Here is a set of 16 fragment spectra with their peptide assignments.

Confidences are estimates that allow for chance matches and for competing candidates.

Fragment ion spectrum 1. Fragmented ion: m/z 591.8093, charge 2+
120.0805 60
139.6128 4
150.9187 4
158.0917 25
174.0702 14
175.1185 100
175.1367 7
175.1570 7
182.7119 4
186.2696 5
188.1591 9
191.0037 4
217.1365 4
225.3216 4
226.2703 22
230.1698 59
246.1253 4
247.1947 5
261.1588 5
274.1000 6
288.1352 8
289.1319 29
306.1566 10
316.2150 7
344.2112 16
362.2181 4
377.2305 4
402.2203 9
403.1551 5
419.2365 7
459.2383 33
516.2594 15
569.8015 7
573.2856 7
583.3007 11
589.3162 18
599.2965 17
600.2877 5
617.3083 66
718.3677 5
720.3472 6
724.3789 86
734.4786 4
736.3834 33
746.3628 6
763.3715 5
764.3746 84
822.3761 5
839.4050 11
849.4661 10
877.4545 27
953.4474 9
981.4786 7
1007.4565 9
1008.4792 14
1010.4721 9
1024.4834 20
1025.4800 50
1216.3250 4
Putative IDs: {"(+229.16)-NDGTFLMR": 0.99}
Annotation: 175.1185 = y1, 724.3789 = y6, 764.3746 = b5, 617.3083 = b4, 120.0805 = immonium F, 230.1698 = tag ion, 459.2383 = b2, 736.3834 = a5, 289.1319 = y2-NH3, 877.4545 = b6, 158.0917 = y1-NH3, 589.3162 = a4, 599.2965 = b4-H2O, 344.2112 = b1, 516.2594 = b3, 583.3007 = p-NH3^2, 839.4050 = y7, 849.4661 = a6, 306.1566 = y2, 316.2150 = a1, 746.3628 = b5-H2O, 274.1000 = int. DGT, 261.1588 = int. FL, 822.3761 = y7-NH3

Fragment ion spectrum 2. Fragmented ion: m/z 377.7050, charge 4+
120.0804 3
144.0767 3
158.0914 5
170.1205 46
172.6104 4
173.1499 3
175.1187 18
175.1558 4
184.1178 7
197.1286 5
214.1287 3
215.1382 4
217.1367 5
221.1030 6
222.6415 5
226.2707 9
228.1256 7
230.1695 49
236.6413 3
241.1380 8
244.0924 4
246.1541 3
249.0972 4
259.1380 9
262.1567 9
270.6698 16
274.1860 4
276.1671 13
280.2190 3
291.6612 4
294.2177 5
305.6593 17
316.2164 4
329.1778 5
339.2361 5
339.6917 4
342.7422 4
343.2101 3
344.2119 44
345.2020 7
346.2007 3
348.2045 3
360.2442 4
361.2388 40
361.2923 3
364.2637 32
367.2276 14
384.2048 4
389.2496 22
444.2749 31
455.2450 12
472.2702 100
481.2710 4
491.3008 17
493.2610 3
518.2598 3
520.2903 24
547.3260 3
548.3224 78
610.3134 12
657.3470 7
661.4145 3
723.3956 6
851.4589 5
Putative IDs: {"(+229.16)-HNEIQHMITR": 0.99}
Annotation: 230.1695 = tag ion, 520.2903 = y4, 389.2496 = y3, 175.1187 = y1, 305.6593 = b3^2, 367.2276 = b1, 276.1671 = y2, 610.3134 = b3, 259.1380 = y2-NH3, 241.1380 = b2^2, 184.1178 = b1^2, 657.3470 = y5, 723.3956 = b4, 158.0914 = y1-NH3, 851.4589 = b5, 329.1778 = y5^2, 339.2361 = a1, 481.2710 = b2, 384.2048 = y6-H2O^2

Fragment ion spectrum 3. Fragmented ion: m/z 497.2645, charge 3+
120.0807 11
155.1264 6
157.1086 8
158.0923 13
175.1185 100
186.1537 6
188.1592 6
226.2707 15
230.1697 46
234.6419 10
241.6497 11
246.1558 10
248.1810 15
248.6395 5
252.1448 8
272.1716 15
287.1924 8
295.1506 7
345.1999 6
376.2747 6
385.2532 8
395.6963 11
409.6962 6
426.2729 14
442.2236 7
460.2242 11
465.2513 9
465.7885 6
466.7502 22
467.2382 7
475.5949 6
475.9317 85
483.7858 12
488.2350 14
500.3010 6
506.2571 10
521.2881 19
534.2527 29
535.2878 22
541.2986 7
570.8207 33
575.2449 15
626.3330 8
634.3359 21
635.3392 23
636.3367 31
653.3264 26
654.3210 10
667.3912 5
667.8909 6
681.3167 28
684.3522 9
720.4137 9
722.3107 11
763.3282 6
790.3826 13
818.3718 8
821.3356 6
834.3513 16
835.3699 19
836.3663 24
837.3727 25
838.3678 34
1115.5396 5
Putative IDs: {"(+229.16)-DDDK(+229.16)HVM(+15.99)R": 0.98}
Annotation: 175.1185 = y1, 475.9317 = p-CH4SO^3, 230.1697 = tag ion, 466.7502 = b4^2, 535.2878 = b5^2, 575.2449 = b3, 158.0923 = y1-NH3, 460.2242 = b2, 157.1086 = y1-H2O, 345.1999 = b1

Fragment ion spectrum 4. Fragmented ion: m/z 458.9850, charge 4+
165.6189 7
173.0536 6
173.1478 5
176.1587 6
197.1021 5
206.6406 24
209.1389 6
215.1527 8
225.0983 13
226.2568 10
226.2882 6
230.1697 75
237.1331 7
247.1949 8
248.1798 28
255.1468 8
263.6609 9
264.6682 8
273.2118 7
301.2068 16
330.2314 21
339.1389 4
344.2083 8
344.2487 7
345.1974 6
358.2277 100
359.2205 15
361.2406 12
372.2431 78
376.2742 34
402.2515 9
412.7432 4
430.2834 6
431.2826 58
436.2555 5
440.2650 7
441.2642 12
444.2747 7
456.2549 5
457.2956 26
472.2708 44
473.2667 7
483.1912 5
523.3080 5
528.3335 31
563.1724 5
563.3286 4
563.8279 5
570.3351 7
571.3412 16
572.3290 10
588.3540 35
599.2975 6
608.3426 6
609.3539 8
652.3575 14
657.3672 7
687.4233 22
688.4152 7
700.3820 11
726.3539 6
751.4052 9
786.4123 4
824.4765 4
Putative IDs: {"(+229.16)-QVDGDNSHVEM(+15.99)K(+229.16)": 0.98}
Annotation: 358.2277 = b1, 230.1697 = tag ion, 588.3540 = y3-CH4SO, 376.2742 = y1, 457.2956 = b2, 687.4233 = y4-CH4SO, 330.2314 = a1, 652.3575 = y3, 572.3290 = b3, 440.2650 = b2-NH3, 726.3539 = b5-H2O, 523.3080 = y2, 339.1389 = int. NSH, 824.4765 = y5-CH4SO

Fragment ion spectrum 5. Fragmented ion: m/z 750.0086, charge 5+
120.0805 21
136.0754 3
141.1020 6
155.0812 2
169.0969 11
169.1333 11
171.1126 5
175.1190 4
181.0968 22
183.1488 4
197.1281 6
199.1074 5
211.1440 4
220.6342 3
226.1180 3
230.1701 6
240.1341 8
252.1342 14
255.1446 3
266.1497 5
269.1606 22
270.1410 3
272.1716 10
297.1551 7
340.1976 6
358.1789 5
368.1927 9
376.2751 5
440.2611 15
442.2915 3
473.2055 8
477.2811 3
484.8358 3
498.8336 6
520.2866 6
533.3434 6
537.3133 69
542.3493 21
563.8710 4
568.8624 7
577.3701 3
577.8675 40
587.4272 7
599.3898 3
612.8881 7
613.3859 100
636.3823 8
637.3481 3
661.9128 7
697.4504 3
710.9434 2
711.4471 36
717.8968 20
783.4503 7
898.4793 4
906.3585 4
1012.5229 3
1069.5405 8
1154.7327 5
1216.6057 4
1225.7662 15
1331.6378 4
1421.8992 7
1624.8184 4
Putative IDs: {"(+229.16)-K(+229.16)PAAGLSAAPVPTAPAAGAPLM(+15.99)DFGNDFVPPAPR": 0.99}
Annotation: 613.3859 = b9^2, 537.3133 = y5, 577.8675 = b8^2, 711.4471 = b11^2, 269.1606 = y5^2, 181.0968 = int. PT-H2O, 120.0805 = immonium F, 542.3493 = b7^2, 1225.7662 = b9, 440.2611 = y4, 169.0969 = int. PA, 169.1333 = int. PV-CO, 272.1716 = y2, 368.1927 = int. PAAGA, 1069.5405 = y10, 473.2055 = int. PLM(+15.99)D, 240.1341 = int. PAA, 636.3823 = y6, 568.8624 = b8-H2O^2, 297.1551 = int. PAAG, 661.9128 = b10^2, 783.4503 = y7, 587.4272 = b1, 1421.8992 = b11, 533.3434 = b7-H2O^2, 141.1020 = int. PA-CO, 498.8336 = b6^2, 520.2866 = y5-NH3, 197.1281 = int. PV, 230.1701 = tag ion, 358.1789 = int. PLM(+15.99), 1154.7327 = b8, 199.1074 = int. PT, 171.1126 = int. GL, 266.1497 = int. PPA, 898.4793 = y8, 1624.8184 = y15-CH4SO, 183.1488 = int. PL-CO, 1216.6057 = y11, 211.1440 = int. PL, 175.1190 = y1, 1331.6378 = y12, 226.1180 = int. GAP, 442.2915 = b5^2, 255.1446 = y2-NH3, 220.6342 = y4^2, 1012.5229 = y9

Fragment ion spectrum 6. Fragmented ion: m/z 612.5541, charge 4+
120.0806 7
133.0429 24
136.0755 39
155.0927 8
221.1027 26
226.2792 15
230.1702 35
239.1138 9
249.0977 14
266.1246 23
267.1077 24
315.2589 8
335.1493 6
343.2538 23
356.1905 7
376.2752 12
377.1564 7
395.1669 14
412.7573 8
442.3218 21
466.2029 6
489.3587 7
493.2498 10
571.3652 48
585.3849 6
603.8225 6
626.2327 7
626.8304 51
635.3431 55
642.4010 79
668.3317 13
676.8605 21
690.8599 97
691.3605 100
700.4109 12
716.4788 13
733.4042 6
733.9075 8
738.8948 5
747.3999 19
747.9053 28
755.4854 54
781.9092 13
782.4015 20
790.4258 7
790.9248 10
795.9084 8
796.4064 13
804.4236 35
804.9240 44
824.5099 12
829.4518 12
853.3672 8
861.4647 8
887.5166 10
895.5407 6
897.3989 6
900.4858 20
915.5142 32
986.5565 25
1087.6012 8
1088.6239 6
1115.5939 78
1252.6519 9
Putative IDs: {"(+229.16)-EILDEAYVMASVDNPHVC(+57.02)R": 0.90}
Annotation: 136.0755 = immonium Y, 230.1702 = tag ion, 133.0429 = immonium C(cam), 900.4858 = b6, 668.3317 = y5, 700.4109 = b4, 829.4518 = b5, 897.3989 = y7, 585.3849 = b3, 335.1493 = y2

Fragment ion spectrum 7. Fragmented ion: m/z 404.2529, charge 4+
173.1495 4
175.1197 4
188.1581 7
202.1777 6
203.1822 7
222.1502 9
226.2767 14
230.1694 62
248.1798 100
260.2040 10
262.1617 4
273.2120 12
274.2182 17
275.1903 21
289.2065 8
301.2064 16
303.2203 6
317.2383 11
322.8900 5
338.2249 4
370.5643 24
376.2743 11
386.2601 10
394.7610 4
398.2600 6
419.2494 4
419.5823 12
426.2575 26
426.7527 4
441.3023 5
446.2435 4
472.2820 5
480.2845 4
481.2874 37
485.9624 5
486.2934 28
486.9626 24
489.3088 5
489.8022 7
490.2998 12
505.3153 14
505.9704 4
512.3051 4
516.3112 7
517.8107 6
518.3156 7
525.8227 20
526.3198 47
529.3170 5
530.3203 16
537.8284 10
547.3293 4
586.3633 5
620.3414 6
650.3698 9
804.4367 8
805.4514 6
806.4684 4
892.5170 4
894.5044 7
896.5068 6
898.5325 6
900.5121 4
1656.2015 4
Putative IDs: {"(+229.16)-GRPPK(+229.16)DEK(+229.16)": 0.90}
Annotation: 230.1694 = tag ion, 370.5643 = b6^3, 505.3153 = y2, 376.2743 = y1, 537.8284 = y5^2, 222.1502 = b2^2, 620.3414 = y3, 586.3633 = y6^2, 489.3088 = y4^2, 529.3170 = y5-NH3^2, 262.1617 = b3-NH3^2

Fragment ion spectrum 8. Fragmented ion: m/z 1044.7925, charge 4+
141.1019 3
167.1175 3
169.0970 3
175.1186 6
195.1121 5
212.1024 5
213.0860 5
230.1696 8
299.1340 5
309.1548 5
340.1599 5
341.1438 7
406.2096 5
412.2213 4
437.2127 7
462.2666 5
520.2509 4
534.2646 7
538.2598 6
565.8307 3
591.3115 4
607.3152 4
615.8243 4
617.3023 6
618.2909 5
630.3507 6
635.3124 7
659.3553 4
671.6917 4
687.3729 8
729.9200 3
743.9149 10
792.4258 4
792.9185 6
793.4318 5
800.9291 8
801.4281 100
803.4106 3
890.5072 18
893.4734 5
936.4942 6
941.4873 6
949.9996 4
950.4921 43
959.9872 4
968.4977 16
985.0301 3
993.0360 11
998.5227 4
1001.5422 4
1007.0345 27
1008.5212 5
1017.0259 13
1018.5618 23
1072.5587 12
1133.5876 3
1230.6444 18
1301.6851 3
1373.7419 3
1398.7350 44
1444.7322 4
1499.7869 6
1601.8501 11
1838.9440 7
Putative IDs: {"(+229.16)-GTAAENK(+229.16)ENLDPSNLMPPPNQTPAPDQPFALSTVR": 0.99}
Annotation: 801.4281 = b11^2, 1398.7350 = y13, 950.4921 = b14^2, 1007.0345 = b15^2, 1018.5618 = y9, 890.5072 = y8, 1230.6444 = y11, 968.4977 = y18^2, 1017.0259 = y19^2, 1072.5587 = b16^2, 1601.8501 = b11, 743.9149 = b10^2, 687.3729 = b9^2, 230.1696 = tag ion, 437.2127 = int. PPNQ, 534.2646 = int. PPPNQ, 341.1438 = int. PDQ, 635.3124 = int. PPPNQT, 1838.9440 = y17, 792.9185 = b11-NH3^2, 538.2598 = int. PPNQT, 175.1186 = y1, 941.4873 = b14-H2O^2, 1499.7869 = y14, 630.3507 = b8^2, 893.4734 = b13^2, 406.2096 = int. PPPN, 340.1599 = int. PNQ, 299.1340 = int. PSN, 462.2666 = y4, 195.1121 = int. PP, 213.0860 = int. DP, 212.1024 = int. PN, 309.1548 = int. PPN, 412.2213 = int. PSNL, 792.4258 = b11-H2O^2, 615.8243 = y11^2, 998.5227 = b15-NH3^2, 607.3152 = y11-NH3^2, 959.9872 = y18-NH3^2, 1001.5422 = y9-NH3, 659.3553 = b5, 1301.6851 = y12, 141.1019 = int. PA-CO, 167.1175 = int. PP-CO, 1373.7419 = b9, 565.8307 = b7^2, 169.0970 = int. PA, 1133.5876 = y10

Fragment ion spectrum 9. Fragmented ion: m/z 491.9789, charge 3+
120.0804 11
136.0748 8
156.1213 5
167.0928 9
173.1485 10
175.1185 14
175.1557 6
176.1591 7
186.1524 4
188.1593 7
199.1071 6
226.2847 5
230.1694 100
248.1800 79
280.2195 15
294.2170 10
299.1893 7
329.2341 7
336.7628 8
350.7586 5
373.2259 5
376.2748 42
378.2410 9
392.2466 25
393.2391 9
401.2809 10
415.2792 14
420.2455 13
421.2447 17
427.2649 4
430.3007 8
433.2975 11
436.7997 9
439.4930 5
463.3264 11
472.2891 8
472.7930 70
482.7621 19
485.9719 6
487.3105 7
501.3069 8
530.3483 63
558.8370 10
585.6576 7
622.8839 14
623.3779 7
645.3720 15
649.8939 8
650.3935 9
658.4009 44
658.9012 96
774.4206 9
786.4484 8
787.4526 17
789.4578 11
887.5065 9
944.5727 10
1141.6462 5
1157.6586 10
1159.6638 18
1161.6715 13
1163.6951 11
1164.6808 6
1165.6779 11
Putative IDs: {"(+229.16)-K(+229.16)LEDGPK(+229.16)": 0.99}
Annotation: 230.1694 = tag ion, 472.7930 = b4^2, 530.3483 = y3, 376.2748 = y1, 645.3720 = y4, 415.2792 = b3^2, 294.2170 = b1^2, 944.5727 = b4, 774.4206 = y5, 887.5065 = y6, 501.3069 = b5^2, 485.9719 = p-H2O^3, 350.7586 = b2^2

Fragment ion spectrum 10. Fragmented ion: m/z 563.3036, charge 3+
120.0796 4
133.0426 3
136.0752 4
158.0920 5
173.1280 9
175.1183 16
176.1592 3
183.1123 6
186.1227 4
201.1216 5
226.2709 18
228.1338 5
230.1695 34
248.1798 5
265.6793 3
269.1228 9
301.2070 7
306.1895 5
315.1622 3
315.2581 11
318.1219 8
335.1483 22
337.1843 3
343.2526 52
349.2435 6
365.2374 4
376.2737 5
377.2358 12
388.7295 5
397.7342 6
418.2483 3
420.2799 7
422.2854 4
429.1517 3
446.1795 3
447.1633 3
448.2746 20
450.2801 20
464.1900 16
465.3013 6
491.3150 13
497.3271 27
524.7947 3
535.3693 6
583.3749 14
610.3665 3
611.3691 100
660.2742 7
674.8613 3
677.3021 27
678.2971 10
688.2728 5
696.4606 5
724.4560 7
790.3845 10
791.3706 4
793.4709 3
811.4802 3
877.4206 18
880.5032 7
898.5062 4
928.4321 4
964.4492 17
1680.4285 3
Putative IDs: {"(+229.16)-LPGNISSLNVEC(+57.02)R": 0.99}
Annotation: 611.3691 = b4, 343.2526 = b1, 230.1695 = tag ion, 497.3271 = b3, 677.3021 = y5, 335.1483 = y2, 877.4206 = y7, 964.4492 = y8, 464.1900 = y3, 175.1183 = y1, 583.3749 = a4, 315.2581 = a1, 790.3845 = y6, 173.1280 = int. IS-CO, 269.1228 = int. PGN, 318.1219 = y2-NH3, 880.5032 = b7-H2O, 724.4560 = b5, 660.2742 = y5-NH3, 183.1123 = int. IS-H2O, 228.1338 = int. NI, 696.4606 = a5, 158.0920 = y1-NH3, 201.1216 = int. IS, 793.4709 = b6-H2O, 811.4802 = b6, 446.1795 = y3-H2O, 133.0426 = immonium C(cam), 447.1633 = y3-NH3

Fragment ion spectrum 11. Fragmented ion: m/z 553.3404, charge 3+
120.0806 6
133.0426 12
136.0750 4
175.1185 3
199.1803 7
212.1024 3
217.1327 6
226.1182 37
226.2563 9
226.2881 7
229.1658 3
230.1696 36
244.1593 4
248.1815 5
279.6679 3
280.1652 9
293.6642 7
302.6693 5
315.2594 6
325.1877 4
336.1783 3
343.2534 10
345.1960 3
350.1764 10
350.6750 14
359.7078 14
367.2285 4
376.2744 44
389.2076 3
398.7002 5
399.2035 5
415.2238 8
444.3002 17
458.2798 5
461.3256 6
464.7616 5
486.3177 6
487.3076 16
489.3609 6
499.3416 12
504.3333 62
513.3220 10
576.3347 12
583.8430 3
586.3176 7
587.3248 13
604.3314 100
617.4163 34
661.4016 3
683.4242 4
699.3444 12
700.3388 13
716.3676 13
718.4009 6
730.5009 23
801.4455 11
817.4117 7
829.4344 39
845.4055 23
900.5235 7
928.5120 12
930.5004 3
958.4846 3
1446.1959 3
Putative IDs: {"(+229.16)-ITC(+57.02)PQVLIQK(+229.16)": 0.99}
Annotation: 604.3314 = b3, 504.3333 = y2, 376.2744 = y1, 829.4344 = b5, 226.1182 = int. PQ, 230.1696 = tag ion, 617.4163 = y3, 730.5009 = y4, 444.3002 = b2, 487.3076 = y2-NH3, 576.3347 = a3, 928.5120 = b6, 133.0426 = immonium C(cam), 801.4455 = a5, 343.2534 = b1, 586.3176 = b3-H2O, 315.2594 = a1, 244.1593 = y2-NH3^2, 325.1877 = int. PQV

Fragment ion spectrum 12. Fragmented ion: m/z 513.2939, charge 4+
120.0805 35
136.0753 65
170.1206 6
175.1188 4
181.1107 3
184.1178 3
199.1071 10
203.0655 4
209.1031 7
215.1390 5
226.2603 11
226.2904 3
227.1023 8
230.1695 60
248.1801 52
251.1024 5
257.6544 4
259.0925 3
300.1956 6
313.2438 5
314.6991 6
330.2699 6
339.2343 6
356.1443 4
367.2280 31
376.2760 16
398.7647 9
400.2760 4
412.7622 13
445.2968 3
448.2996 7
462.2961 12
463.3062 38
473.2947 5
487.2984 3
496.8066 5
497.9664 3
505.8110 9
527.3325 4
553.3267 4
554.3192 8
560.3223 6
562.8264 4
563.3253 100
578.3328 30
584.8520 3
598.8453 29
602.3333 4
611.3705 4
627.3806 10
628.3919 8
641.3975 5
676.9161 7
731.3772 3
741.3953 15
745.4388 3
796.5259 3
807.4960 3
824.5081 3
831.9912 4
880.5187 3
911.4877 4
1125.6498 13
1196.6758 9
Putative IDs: {"(+229.16)-RLEPVVSDAIYDSK(+229.16)": 0.99}
Annotation: 563.3253 = b8^2, 136.0753 = immonium Y, 230.1695 = tag ion, 463.3062 = y2, 578.3328 = y3, 598.8453 = b9^2, 376.2760 = y1, 741.3953 = y4, 1125.6498 = b8, 412.7622 = b5^2, 462.2961 = b6^2, 199.1071 = int. EP-CO, 1196.6758 = b9, 505.8110 = b7^2, 554.3192 = b8-H2O^2, 628.3919 = b3, 227.1023 = int. EP, 314.6991 = b3^2, 560.3223 = y3-H2O, 496.8066 = b7-H2O^2, 611.3705 = b3-NH3, 203.0655 = int. SD, 824.5081 = b5, 445.2968 = y2-H2O, 796.5259 = a5, 807.4960 = b5-NH3

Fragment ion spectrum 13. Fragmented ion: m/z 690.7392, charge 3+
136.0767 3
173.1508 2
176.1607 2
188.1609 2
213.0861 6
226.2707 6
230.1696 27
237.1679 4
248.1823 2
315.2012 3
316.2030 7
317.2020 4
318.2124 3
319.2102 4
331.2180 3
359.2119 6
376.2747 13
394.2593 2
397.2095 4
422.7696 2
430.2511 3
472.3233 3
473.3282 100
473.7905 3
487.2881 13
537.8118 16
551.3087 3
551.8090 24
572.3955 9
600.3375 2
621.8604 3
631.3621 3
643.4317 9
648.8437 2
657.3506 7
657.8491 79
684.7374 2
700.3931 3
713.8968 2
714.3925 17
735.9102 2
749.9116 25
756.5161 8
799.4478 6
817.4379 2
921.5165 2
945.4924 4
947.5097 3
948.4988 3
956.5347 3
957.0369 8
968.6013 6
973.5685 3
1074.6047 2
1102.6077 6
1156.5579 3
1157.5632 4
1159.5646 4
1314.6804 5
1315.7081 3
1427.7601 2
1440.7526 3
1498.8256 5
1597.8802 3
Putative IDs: {"(+229.16)-EAK(+229.16)GEEPDIAVPK(+229.16)": 0.99}
Annotation: 473.3282 = y2, 657.8491 = b8^2, 230.1696 = tag ion, 749.9116 = b10^2, 551.8090 = b6^2, 714.3925 = b9^2, 487.2881 = b5^2, 376.2747 = y1, 643.4317 = y4, 572.3955 = y3, 756.5161 = y5, 359.2119 = b1, 1102.6077 = b6, 799.4478 = b11^2, 968.6013 = y7, 213.0861 = int. PD, 1314.6804 = b8, 1498.8256 = b10, 397.2095 = int. PDIA, 237.1679 = y2^2, 973.5685 = b5, 956.5347 = b5-NH3, 331.2180 = a1, 1597.8802 = b11, 430.2511 = b2, 600.3375 = b7^2, 394.2593 = b3^2, 648.8437 = b8-H2O^2, 684.7374 = p-H2O^3, 422.7696 = b4^2, 1427.7601 = b9

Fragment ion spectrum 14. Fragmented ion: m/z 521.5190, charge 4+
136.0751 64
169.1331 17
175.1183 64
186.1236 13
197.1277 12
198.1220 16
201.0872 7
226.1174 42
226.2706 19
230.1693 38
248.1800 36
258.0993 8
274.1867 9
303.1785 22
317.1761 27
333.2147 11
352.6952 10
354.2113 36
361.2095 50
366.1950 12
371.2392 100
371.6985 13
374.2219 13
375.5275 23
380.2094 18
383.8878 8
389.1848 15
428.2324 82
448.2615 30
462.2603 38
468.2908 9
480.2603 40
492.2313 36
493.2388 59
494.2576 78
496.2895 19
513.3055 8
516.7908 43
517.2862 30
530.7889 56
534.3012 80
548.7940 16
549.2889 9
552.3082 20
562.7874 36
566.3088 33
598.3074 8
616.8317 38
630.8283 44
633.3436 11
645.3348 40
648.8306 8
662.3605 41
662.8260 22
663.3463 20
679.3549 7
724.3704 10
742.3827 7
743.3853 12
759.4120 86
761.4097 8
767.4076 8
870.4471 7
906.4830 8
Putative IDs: {"(+229.16)-M(+15.99)DERPIHAEPQYPVR": 0.99}
Annotation: 371.2392 = y3, 759.4120 = y6, 428.2324 = b2-CH4SO, 534.3012 = y4, 494.2576 = b6^2, 136.0751 = immonium Y, 175.1183 = y1, 226.1174 = int. PQ, 662.3605 = y5, 645.3348 = y5-NH3, 230.1693 = tag ion, 562.7874 = b7^2, 492.2313 = b2, 354.2113 = y3-NH3, 375.5275 = b7^3, 662.8260 = b9^2, 496.2895 = int. ERPI, 380.2094 = y6^2, 169.1331 = int. PV-CO, 198.1220 = int. PQ-CO, 371.6985 = y6-NH3^2, 186.1236 = y3^2, 197.1277 = int. PV, 274.1867 = y2, 598.3074 = b8^2, 870.4471 = y7-H2O, 201.0872 = int. AE, 742.3827 = y6-NH3

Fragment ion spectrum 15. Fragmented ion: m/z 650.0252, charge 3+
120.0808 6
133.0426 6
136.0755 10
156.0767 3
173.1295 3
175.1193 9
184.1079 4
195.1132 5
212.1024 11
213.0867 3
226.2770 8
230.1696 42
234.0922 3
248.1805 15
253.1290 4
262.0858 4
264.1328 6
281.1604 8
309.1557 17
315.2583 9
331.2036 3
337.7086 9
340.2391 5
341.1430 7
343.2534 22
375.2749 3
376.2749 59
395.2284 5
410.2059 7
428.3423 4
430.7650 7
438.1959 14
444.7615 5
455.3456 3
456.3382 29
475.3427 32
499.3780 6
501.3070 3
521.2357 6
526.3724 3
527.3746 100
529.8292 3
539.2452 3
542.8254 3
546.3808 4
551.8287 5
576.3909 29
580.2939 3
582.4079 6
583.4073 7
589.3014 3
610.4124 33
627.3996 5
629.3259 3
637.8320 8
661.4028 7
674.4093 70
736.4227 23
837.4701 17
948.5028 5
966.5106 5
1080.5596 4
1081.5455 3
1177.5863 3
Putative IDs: {"(+229.16)-LLAM(+15.99)PPNETC(+57.02)TVK(+229.16)": 0.99}
Annotation: 527.3746 = b3, 674.4093 = b4, 376.2749 = y1, 230.1696 = tag ion, 610.4124 = b4-CH4SO, 475.3427 = y2, 456.3382 = b2, 576.3909 = y3, 736.4227 = y4, 343.2534 = b1, 837.4701 = y5, 309.1557 = int. PPN, 438.1959 = int. PPNE, 212.1024 = int. PN, 315.2583 = a1, 637.8320 = y9^2, 341.1430 = int. PNE, 133.0426 = immonium C(cam), 499.3780 = a3, 948.5028 = y6-H2O, 195.1132 = int. PP, 966.5106 = y6, 1080.5596 = y7, 428.3423 = a2, 262.0858 = int. TC(+57.02), 184.1079 = int. PN-CO, 629.3259 = y9-NH3^2, 539.2452 = int. PPNET, 234.0922 = int. TC(+57.02)-CO, 589.3014 = y8^2

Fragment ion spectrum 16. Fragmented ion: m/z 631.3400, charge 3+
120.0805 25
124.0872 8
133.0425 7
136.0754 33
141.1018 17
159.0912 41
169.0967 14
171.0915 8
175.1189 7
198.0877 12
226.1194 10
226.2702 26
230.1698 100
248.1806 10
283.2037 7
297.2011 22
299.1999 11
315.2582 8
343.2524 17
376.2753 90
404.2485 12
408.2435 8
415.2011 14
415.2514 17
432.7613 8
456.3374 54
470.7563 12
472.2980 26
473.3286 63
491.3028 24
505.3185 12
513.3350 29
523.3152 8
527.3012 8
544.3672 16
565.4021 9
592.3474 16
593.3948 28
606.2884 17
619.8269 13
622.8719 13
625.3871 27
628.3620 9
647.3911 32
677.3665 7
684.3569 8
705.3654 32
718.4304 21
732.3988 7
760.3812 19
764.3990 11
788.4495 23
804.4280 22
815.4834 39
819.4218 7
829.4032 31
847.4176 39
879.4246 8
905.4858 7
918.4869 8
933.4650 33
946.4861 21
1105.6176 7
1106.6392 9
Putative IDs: {"(+229.16)-ELC(+57.02)QSVMPAGVDK(+229.16)": 0.98}
Annotation: 230.1698 = tag ion, 376.2753 = y1, 815.4834 = y6, 847.4176 = b5, 647.3911 = y4, 829.4032 = b5-H2O, 472.2980 = b2, 491.3028 = y2, 946.4861 = b6, 718.4304 = y5, 760.3812 = b4, 415.2011 = int. SVMP, 226.1194 = int. PAG, 918.4869 = a6, 408.2435 = y6^2, 133.0425 = immonium C(cam), 819.4218 = a5

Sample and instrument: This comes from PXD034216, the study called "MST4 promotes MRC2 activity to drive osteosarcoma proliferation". organism=Homo sapiens. The digestion used trypsin. Acquisition: HCD on Orbitrap Fusion.